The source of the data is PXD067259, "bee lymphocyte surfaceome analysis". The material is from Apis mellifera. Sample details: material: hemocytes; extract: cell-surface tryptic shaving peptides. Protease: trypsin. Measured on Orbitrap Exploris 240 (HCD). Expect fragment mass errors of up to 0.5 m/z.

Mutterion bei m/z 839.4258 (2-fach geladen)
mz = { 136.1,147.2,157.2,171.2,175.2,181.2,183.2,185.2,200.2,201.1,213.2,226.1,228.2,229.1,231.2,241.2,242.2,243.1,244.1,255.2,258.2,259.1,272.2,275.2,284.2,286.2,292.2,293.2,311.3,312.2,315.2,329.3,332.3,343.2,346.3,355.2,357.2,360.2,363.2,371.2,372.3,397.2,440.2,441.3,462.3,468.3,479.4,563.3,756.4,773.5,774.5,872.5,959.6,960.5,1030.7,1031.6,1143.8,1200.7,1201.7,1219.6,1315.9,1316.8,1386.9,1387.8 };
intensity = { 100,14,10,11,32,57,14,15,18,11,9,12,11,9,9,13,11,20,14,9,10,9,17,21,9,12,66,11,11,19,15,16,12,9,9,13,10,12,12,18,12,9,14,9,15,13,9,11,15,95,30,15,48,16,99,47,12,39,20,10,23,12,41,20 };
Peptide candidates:
1) YQADGIASVPLTSAER: 0.99
Modified residues: none | Taxon: Apis mellifera | Measured neutral mass: 1676.837 Da
Explained peaks: 175.2: y1+, 462.3: y4+, 563.3: y5+, 773.5: y7+, 872.5: y8+, 959.6: y9+, 1030.7: y10+, 1143.8: y11+, 1200.7: y12+, 1315.9: y13+, 1386.9: y14+, 292.2: b2+, 363.2: b3+, 157.2: y1-H2O+, 286.2: y2-H2O+, 275.2: b2-NH3+, 346.3: b3-NH3+, 774.5: y7+ M+1, 960.5: y9+ M+1, 1031.6: y10+ M+1, 1201.7: y12+ M+1, 1316.8: y13+ M+1, 1387.8: y14+ M+1